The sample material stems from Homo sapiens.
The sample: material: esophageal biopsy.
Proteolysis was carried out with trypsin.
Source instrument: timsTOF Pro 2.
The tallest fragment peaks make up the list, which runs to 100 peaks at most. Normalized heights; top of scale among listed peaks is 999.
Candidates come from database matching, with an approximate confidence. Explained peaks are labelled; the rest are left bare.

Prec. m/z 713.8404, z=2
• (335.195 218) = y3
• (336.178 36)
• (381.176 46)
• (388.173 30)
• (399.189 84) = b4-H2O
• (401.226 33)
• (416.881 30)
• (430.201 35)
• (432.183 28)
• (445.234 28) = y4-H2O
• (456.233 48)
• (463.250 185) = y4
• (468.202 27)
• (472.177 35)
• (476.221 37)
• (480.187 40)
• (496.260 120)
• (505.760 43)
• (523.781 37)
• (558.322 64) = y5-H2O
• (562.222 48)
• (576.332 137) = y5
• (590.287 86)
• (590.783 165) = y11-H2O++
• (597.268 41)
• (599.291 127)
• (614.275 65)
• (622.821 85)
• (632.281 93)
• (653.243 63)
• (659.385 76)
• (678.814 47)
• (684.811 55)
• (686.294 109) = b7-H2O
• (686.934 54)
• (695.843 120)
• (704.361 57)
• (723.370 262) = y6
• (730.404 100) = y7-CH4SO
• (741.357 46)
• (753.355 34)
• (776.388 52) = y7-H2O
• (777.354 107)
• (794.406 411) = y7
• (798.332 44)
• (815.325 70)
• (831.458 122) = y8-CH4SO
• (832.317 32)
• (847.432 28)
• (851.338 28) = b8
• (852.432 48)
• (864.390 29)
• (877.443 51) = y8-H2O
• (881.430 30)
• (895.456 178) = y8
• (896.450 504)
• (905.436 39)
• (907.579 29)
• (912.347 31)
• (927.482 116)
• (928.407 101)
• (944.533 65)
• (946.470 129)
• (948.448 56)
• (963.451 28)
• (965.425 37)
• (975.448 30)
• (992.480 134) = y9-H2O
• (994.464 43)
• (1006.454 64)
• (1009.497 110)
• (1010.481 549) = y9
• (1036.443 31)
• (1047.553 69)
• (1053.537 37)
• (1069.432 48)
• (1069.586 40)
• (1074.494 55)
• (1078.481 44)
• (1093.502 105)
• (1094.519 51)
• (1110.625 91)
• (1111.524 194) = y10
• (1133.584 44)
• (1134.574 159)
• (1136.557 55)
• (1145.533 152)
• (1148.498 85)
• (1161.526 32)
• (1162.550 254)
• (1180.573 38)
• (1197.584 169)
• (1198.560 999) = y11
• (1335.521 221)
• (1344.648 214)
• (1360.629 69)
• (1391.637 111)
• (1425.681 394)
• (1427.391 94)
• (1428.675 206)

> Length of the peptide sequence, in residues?
A total of 13 residues.

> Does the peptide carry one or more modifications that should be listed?
Yes. Modification(s): deamidation on N5 and oxidation on M8.

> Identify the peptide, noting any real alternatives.
EVSTN[Deamidated]TAM[Oxidation]IQTSK, 0.98

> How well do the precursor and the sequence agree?
By calculation the m/z is 713.8401, which means an error of +0.4 ppm.

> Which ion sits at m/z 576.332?
The ion y5 accounts for m/z 576.332: the last 5 residues (IQTSK), charge 1+.